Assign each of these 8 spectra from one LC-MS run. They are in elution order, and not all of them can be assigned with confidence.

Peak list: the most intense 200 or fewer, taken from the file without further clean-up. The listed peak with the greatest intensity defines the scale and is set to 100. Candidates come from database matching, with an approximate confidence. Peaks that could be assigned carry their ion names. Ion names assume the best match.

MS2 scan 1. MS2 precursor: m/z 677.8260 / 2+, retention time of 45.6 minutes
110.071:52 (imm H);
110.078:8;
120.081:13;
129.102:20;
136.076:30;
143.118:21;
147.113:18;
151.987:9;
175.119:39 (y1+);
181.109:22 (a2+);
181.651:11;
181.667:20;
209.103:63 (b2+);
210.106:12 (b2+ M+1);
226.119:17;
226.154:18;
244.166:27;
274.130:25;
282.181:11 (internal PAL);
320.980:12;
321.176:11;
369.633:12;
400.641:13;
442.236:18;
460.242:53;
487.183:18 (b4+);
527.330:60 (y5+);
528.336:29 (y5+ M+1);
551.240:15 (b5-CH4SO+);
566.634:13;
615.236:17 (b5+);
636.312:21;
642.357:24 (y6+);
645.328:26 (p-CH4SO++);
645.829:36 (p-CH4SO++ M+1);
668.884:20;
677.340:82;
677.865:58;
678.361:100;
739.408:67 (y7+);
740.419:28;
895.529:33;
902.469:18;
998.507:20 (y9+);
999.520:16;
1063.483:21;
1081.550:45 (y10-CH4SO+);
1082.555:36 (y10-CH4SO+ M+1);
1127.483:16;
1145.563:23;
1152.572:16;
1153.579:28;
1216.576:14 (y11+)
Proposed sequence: HAM[Oxidation]MQPDAPALR as its M+1 isotope (prob. 90%); else HAMM[Oxidation]QPDAPALR as its M+1 isotope (prob. 5%)

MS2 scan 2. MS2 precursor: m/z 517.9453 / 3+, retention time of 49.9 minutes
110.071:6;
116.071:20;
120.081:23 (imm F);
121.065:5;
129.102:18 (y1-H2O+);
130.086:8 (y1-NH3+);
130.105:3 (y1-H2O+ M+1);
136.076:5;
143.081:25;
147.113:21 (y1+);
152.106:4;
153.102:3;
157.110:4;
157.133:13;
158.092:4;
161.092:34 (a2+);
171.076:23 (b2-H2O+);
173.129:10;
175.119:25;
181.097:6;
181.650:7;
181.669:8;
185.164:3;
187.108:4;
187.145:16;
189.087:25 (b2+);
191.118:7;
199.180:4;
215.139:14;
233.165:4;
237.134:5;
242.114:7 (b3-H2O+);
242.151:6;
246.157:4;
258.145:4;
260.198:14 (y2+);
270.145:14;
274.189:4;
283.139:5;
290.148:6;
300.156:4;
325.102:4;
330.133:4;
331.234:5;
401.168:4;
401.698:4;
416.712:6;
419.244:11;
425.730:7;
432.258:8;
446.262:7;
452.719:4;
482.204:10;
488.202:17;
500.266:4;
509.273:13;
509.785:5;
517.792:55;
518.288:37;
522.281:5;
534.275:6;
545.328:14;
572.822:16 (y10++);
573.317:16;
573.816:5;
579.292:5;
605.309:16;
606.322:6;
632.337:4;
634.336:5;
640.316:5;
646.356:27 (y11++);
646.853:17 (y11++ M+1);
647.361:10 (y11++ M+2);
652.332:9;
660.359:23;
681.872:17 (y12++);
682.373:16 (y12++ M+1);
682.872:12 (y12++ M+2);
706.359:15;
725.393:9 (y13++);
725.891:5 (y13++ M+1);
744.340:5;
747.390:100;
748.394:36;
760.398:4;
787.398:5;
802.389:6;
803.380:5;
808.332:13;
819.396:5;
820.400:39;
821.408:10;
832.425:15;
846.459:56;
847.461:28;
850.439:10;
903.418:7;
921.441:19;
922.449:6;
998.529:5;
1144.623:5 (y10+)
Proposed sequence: TSAFGDDKDRVVIK as its M+1 isotope (prob. 90%)

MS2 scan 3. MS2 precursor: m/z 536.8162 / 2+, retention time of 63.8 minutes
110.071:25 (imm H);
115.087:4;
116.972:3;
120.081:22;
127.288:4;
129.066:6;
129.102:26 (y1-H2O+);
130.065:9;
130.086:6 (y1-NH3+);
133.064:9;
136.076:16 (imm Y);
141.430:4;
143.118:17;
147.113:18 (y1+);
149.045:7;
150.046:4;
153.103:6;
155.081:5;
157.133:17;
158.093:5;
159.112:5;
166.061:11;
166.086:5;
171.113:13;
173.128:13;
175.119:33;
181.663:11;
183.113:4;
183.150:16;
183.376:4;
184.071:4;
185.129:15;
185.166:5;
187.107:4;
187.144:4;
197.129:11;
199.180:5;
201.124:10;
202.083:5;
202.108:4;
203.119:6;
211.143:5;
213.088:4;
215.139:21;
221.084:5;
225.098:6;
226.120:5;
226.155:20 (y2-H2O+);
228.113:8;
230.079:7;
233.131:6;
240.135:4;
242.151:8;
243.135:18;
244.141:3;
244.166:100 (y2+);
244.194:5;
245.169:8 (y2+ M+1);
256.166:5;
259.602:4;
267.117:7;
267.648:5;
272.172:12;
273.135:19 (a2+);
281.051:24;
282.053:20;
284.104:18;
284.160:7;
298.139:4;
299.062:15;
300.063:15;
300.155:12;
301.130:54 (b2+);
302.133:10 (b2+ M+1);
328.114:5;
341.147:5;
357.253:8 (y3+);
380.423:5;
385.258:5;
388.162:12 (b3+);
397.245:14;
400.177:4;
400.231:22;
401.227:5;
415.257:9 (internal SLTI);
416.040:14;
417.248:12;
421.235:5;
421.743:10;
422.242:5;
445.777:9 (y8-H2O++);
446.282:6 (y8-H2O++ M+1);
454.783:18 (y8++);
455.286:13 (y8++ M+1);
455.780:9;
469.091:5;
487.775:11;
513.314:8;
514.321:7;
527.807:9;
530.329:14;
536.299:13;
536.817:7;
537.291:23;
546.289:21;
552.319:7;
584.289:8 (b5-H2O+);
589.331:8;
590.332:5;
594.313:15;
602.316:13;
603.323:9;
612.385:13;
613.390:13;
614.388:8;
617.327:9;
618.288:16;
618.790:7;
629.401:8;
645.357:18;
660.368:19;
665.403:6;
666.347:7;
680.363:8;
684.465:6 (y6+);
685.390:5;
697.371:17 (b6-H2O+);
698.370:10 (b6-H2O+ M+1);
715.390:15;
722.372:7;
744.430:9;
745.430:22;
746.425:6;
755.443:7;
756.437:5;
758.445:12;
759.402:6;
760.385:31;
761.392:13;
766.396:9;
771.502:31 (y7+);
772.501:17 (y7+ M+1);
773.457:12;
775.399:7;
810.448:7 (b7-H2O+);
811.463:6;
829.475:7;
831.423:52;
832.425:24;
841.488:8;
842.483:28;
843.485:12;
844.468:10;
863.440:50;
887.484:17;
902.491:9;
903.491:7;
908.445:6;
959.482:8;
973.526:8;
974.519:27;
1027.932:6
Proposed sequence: YHSLTILPK as its M+1 isotope (prob. 99%)

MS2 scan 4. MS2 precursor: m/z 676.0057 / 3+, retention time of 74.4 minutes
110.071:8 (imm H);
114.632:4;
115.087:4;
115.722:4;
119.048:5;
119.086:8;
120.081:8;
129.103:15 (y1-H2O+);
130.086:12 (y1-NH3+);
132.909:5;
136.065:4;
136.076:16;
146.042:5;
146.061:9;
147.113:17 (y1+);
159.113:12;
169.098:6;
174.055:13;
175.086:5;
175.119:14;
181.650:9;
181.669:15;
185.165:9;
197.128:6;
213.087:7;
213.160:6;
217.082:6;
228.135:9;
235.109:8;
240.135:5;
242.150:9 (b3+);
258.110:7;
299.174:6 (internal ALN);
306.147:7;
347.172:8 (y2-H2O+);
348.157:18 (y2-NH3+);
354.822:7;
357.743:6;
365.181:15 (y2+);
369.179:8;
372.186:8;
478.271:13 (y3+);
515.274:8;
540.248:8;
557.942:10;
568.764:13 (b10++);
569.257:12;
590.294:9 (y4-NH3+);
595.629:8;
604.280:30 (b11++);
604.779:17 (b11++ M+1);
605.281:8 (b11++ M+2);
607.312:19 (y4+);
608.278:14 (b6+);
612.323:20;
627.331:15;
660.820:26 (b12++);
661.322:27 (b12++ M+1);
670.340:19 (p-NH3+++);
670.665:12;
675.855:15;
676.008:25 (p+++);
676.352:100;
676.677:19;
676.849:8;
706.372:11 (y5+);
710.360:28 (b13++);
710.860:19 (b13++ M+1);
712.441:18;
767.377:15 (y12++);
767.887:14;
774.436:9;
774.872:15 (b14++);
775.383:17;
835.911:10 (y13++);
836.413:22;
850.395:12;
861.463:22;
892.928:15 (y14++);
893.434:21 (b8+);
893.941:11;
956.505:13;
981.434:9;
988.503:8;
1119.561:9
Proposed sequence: GALNHDERNEALVEIW[Dioxidation]K (prob. 90%)

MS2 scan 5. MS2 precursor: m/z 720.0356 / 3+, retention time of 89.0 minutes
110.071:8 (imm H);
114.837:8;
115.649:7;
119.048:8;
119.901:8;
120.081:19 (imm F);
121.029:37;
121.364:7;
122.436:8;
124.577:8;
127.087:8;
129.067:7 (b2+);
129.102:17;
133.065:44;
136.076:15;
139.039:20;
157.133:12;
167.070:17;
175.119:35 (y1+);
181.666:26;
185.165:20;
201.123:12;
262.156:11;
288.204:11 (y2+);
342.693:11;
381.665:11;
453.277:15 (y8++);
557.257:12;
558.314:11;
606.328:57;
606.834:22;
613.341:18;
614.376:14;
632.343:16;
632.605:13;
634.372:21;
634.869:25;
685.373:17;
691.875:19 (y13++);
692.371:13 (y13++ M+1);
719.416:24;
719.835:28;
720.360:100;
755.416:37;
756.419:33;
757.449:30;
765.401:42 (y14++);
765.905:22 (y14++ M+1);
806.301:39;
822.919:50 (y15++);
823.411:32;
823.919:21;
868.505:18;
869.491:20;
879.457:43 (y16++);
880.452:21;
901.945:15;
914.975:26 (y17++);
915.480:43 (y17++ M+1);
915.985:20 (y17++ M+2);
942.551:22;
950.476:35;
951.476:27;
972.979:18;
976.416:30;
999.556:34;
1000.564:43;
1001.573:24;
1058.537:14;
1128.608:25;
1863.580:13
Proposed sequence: GAEAALDFGASFDGVRPHAIR as its M+1 isotope (prob. 90%)

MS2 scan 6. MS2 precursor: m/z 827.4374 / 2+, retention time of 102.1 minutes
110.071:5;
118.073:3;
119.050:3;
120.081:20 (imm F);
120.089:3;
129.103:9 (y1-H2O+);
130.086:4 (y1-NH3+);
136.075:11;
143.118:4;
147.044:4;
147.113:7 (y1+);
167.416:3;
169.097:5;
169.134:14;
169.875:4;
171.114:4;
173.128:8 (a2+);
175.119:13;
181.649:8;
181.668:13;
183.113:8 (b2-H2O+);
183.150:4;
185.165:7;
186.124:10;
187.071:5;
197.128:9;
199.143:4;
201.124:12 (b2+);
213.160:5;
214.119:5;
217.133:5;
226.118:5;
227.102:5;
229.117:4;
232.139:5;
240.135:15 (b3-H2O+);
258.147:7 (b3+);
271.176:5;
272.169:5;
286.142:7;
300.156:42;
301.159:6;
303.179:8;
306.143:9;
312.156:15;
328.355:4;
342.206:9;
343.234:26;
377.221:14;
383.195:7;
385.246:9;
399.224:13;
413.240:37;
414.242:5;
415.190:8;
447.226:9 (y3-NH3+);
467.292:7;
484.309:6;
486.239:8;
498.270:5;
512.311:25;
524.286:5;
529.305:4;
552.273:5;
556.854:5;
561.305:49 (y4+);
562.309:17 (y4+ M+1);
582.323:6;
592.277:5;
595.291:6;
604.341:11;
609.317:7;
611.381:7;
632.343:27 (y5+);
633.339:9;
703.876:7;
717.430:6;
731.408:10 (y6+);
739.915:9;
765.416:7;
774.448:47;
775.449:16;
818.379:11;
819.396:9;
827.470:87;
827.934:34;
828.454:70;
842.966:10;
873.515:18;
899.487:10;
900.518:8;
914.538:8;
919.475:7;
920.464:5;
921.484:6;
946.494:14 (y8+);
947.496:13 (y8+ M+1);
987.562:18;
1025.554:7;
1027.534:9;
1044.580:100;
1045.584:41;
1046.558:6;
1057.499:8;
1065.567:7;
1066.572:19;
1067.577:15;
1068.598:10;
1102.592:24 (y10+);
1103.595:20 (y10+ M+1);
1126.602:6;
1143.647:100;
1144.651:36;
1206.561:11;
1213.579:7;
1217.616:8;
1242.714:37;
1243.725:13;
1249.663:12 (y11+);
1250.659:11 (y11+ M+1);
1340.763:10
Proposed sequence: VTGFFGVNTVAPW[Dioxidation]VK (prob. 85%); else anything else (prob. 15%)

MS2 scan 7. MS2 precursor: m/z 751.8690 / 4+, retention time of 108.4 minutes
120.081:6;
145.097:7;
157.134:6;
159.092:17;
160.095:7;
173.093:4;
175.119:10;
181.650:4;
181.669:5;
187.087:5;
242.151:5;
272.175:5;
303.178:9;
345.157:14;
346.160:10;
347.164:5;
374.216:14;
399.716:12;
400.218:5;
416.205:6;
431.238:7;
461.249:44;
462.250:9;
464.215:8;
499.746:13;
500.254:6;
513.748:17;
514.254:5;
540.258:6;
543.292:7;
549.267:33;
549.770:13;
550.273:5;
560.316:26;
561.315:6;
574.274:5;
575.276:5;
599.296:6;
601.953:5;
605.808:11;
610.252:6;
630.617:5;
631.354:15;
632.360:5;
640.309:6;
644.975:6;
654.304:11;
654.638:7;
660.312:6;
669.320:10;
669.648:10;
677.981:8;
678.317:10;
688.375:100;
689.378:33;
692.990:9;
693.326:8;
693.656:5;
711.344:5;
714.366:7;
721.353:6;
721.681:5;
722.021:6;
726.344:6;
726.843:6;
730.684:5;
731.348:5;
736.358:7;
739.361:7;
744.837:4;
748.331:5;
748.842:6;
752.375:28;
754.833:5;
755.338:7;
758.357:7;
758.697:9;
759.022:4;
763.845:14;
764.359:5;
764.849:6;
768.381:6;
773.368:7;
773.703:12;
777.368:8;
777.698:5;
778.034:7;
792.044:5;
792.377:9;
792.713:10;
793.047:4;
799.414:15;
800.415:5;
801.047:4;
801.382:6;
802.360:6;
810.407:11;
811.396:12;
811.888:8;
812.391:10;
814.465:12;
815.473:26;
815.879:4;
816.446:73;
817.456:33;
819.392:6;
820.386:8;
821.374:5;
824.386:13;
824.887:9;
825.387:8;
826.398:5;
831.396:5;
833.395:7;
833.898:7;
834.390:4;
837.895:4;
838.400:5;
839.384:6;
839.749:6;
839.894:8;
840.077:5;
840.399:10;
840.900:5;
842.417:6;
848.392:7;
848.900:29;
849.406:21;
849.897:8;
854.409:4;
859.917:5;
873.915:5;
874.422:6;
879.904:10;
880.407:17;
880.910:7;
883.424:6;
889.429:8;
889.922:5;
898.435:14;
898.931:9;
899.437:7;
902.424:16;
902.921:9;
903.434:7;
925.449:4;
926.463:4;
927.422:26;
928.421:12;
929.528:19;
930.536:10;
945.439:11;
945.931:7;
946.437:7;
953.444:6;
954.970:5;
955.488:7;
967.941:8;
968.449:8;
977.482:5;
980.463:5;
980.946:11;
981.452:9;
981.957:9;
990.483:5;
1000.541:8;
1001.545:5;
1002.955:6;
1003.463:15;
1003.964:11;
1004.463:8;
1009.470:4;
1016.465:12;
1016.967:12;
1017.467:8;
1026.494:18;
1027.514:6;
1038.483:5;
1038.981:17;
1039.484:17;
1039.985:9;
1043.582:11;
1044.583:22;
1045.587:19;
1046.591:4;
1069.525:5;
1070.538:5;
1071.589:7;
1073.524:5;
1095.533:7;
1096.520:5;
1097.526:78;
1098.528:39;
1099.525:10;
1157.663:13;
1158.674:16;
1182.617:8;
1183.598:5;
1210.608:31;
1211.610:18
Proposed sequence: no peptide assigned

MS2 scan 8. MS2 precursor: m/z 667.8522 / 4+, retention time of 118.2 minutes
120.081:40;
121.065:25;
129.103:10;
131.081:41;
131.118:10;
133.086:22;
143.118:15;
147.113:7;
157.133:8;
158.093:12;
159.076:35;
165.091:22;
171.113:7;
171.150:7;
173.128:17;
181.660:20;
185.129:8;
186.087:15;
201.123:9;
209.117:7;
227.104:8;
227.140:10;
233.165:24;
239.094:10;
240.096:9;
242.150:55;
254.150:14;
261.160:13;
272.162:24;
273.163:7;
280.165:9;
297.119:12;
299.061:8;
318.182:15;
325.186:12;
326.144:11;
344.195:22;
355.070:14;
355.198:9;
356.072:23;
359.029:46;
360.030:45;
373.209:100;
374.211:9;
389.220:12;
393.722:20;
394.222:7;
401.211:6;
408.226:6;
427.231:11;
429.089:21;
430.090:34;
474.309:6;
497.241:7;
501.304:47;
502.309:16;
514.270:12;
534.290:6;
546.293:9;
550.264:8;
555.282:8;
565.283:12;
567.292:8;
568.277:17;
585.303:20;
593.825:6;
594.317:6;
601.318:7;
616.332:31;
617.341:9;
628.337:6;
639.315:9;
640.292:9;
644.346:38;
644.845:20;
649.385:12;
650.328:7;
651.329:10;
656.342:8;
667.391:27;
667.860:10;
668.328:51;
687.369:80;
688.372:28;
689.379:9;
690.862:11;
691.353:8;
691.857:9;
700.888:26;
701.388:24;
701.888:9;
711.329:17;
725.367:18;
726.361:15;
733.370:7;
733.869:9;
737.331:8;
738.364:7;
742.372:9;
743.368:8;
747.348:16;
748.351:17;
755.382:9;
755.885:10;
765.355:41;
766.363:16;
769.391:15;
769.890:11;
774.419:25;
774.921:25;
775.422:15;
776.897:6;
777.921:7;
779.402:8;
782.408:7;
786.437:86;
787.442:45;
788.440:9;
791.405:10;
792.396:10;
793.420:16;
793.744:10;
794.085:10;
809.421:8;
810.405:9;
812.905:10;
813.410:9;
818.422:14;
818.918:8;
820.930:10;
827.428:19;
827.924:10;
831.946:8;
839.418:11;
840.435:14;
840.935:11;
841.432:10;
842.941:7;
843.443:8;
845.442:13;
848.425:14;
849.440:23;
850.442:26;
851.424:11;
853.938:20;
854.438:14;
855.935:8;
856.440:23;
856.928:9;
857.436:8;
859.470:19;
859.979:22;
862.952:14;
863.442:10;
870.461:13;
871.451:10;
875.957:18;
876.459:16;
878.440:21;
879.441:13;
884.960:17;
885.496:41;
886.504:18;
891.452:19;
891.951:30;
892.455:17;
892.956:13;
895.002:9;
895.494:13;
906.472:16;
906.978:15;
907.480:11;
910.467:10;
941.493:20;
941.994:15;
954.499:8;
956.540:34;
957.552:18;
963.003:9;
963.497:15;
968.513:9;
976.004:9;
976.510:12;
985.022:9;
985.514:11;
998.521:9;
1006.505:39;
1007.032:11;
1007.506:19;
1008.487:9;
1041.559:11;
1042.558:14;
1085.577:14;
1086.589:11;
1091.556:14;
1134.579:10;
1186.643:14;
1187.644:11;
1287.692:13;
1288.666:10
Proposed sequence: no confident match

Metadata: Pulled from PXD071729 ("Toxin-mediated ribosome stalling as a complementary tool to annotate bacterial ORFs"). The sample was obtained from Mycobacterium tuberculosis H37Rv. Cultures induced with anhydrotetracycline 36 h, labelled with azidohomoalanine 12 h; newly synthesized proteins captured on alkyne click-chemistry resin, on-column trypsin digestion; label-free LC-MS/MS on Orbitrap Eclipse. Proteolysis: trypsin. Acquisition was done on Orbitrap Eclipse.